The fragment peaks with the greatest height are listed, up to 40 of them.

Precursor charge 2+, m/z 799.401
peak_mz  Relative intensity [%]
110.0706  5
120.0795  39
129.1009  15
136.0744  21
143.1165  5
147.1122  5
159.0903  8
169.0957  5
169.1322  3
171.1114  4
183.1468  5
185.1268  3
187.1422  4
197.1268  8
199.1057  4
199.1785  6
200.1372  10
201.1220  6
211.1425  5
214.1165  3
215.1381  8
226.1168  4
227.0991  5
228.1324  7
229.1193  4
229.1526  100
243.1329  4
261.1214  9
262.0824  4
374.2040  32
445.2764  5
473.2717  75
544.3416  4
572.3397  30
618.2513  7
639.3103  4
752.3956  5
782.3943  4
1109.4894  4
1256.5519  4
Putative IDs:
#1 NM(ox)ENLKSEFFIPL (fair, 65%)
Fragment assignments:
120.0795  immonium F
211.1425  y2-H2O
229.1526  y2
262.0824  b2
618.2513  b5
1109.4894  b9
1256.5519  b10

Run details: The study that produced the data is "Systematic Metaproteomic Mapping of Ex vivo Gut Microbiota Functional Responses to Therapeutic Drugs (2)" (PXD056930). Sample details: organism: human gut metagenome; material: feces (ex vivo cultured gut microbiota). Digest: trypsin. Which instrument and fragmentation? Orbitrap Exploris 480 and HCD.